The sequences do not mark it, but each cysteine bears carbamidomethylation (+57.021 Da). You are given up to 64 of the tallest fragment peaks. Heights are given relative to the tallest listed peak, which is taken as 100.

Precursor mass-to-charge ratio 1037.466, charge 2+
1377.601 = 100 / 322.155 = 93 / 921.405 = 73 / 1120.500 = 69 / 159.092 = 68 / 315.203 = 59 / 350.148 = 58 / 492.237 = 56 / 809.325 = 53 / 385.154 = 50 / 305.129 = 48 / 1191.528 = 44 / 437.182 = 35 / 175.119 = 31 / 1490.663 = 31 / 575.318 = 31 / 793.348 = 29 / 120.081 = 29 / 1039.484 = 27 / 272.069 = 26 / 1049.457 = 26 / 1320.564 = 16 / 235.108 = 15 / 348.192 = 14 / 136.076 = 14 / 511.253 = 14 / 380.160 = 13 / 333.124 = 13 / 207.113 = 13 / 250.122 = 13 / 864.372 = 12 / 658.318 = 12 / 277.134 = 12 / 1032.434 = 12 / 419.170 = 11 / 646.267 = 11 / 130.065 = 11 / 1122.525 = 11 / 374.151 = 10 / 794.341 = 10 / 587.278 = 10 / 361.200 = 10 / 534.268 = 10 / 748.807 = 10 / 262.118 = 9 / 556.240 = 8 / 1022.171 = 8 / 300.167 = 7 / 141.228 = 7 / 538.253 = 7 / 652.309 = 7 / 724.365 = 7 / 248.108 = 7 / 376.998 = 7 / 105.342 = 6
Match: WYSFLGEAAQGAWDMWR
How sure: 0.99
Alternative assignments: n/a
PTMs: none | Molecular formula: C98H128N24O25S | Monoisotopic mass: 2072.9203 Da | Matched intensity: 63% | Observed mass: 2072.917 Da | Peptide ends: one end was not made by the enzyme | Order taken from the database: W1-Y2, W13-D14
Ion assignments: 1377.601 -> y12, 322.155 -> a2, 921.405 -> y7, 1120.500 -> y9, 159.092 -> imm. W, 350.148 -> b2, 492.237 -> y3, 1191.528 -> y10, 437.182 -> b3, 175.119 -> y1, 1490.663 -> y13, 793.348 -> y5, 120.081 -> imm. F, 1049.457 -> y8, 1320.564 -> y11, 235.108 -> internal-SF, 348.192 -> internal-SFL, 136.076 -> imm. Y, 511.253 -> internal-YSFL, 207.113 -> internal-SF-CO, 864.372 -> y6, 1032.434 -> y8-NH3, 419.170 -> b3-H2O, 587.278 -> y10-H2O^2, 361.200 -> y2

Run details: Derived from Felis catus. Kidney amyloid fibrils extracted by collagenase digestion, Tris-EDTA homogenisation and water extraction; urea/DTT solubilised, alkylated, trypsin digested, C18 cleanup; nanoLC C18 70 min gradient, Q Exactive positive mode, top-10 HCD DDA. Recorded for this sample: strain: domestic short hair; material: kidney; health: AA amyloidosis with renal failure; setting: animal shelter. Digest: trypsin. Run on Q Exactive, fragmented with HCD.